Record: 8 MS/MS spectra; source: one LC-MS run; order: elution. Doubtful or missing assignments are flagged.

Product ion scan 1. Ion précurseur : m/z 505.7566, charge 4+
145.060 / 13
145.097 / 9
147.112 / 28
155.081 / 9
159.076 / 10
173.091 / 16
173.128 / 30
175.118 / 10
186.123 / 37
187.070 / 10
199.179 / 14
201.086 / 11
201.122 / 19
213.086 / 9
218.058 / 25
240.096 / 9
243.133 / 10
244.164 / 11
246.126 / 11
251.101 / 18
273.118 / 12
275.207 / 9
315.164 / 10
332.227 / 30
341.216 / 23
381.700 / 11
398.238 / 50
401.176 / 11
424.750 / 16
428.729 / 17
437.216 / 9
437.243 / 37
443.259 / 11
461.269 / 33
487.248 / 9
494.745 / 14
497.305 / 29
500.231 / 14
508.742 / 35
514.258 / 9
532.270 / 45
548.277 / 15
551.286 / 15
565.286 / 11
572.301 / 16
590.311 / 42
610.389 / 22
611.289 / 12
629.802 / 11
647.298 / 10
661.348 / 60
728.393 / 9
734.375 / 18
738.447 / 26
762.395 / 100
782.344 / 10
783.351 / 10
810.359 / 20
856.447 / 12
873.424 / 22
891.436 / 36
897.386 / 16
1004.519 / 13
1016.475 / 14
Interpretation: not identified

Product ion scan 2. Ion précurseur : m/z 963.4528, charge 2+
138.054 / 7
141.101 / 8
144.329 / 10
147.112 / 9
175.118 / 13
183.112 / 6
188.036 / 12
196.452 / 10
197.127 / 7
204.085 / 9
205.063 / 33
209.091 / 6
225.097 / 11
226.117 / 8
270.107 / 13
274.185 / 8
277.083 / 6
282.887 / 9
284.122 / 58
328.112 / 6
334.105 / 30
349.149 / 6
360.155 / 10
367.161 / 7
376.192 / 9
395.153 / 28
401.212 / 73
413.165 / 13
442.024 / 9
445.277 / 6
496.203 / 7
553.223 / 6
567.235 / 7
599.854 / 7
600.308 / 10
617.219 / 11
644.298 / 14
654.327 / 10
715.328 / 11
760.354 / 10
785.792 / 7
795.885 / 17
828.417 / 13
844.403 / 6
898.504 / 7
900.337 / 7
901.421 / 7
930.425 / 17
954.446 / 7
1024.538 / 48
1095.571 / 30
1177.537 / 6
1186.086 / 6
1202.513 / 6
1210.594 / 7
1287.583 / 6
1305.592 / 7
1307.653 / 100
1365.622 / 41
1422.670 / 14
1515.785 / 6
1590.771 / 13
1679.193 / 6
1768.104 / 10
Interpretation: unidentified

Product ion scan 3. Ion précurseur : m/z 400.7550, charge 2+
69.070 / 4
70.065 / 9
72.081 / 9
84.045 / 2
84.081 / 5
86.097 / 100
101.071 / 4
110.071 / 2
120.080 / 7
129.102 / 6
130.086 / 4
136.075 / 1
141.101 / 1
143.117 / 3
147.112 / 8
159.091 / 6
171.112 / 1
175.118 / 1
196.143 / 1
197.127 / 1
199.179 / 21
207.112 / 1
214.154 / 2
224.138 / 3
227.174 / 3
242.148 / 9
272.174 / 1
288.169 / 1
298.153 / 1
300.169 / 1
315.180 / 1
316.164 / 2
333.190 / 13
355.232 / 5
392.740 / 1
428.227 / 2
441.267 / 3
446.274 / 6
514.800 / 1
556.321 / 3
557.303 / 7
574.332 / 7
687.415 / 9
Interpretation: unknown

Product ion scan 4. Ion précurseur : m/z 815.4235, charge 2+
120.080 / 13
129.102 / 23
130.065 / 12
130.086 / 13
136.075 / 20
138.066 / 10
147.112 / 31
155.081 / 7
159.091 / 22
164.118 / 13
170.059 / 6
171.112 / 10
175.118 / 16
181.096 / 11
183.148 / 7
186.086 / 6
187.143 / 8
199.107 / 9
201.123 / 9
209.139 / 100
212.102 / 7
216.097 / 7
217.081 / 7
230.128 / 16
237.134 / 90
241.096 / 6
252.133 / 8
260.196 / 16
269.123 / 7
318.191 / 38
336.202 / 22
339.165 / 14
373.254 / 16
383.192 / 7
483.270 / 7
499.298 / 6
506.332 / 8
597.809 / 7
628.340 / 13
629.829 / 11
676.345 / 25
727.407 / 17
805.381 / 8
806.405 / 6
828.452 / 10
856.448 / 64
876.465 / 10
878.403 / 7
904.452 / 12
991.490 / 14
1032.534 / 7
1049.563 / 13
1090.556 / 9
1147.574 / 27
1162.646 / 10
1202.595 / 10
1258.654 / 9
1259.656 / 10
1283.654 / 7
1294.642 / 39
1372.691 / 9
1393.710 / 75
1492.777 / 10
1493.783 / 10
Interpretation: unidentified

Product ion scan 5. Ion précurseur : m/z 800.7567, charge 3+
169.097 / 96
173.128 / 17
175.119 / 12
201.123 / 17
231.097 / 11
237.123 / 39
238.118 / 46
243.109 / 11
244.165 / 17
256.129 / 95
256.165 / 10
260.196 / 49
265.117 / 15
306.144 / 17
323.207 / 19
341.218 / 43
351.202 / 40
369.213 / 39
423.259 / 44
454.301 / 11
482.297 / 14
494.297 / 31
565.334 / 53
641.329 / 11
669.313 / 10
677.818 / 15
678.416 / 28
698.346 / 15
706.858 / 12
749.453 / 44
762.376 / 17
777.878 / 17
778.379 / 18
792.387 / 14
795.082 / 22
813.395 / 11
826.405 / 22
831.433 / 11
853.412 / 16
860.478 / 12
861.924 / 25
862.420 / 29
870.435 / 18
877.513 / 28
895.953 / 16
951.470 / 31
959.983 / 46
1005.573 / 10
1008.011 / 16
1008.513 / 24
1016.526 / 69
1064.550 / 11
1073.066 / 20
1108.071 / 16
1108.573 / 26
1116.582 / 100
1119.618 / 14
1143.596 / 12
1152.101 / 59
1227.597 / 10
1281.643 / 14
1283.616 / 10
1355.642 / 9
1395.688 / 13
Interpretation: unassigned

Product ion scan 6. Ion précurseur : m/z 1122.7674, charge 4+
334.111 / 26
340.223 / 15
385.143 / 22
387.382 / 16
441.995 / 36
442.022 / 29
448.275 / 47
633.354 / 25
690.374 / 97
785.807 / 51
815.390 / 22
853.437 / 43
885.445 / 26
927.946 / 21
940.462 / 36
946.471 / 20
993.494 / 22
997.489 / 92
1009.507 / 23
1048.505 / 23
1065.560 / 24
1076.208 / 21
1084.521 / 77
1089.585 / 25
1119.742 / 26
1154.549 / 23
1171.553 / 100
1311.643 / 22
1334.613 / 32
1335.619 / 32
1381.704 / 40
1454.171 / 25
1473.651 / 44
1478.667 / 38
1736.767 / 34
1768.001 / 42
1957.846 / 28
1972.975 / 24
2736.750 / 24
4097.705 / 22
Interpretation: unidentified

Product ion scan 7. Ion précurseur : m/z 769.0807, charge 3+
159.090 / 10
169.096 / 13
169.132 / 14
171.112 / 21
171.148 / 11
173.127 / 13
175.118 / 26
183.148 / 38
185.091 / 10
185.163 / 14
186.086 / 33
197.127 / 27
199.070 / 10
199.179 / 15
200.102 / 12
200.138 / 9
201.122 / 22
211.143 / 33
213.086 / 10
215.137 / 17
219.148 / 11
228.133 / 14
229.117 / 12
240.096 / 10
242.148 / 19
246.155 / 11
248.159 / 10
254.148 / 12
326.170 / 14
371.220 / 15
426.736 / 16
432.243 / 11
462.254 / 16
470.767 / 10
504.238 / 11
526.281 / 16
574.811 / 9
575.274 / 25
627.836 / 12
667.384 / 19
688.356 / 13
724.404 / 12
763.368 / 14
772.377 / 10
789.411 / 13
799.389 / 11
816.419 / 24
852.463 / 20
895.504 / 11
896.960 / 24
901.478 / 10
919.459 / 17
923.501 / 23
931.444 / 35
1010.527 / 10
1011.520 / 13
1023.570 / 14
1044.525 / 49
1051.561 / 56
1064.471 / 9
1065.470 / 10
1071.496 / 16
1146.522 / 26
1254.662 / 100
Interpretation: none found

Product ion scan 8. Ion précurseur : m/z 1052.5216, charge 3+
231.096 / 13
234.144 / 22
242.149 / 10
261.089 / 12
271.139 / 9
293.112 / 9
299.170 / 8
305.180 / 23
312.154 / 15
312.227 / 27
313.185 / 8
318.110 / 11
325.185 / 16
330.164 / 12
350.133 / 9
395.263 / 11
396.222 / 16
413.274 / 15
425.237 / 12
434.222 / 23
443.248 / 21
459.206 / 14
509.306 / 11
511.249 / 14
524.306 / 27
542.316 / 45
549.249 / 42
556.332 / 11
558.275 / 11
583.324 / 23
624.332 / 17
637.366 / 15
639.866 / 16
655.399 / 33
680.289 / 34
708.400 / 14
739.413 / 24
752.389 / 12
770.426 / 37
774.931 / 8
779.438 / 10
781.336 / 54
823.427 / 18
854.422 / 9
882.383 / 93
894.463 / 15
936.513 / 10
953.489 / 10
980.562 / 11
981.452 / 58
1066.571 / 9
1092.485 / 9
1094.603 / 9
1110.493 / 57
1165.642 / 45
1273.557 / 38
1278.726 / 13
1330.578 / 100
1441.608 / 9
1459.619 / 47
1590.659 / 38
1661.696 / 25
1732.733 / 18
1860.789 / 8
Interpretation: none found

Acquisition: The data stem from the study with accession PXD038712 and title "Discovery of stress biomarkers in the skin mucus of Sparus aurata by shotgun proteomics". The analysed material came from Sparus aurata. Experimental condition: material: skin mucus; treatment: hypoxia. Protein cleavage by trypsin. Instrument = Q Exactive.